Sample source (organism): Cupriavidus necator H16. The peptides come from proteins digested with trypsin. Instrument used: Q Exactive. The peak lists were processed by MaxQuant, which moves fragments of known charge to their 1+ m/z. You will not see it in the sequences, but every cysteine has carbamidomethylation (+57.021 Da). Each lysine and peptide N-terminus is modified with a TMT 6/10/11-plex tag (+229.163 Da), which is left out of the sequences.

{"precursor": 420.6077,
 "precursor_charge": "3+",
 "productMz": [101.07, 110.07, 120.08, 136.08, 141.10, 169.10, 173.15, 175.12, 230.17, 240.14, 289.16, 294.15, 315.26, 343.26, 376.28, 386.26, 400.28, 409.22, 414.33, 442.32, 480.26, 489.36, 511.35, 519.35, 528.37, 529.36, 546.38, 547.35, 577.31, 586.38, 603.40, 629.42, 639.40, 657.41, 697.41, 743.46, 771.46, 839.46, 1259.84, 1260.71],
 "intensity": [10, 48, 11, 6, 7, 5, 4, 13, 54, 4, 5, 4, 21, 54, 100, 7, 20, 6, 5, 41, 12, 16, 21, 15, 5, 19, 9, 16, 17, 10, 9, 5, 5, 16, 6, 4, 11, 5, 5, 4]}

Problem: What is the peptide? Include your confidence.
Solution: IVSQNIK 99%

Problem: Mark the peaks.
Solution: y1 at 376.28 | y2 at 489.36 | y3 at 603.40 | b1 at 343.26 | b2 at 442.32 | b3 at 529.36 | b4 at 657.41 | b5 at 771.46 | y3-NH3 at 586.38 | b3-H2O at 511.35 | b4-H2O at 639.40 | a1 at 315.26 | a2 at 414.33 | a4 at 629.42 | a5 at 743.46 | immonium Q at 101.07 | tag ion at 230.17

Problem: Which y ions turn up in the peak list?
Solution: y1, y2 and y3.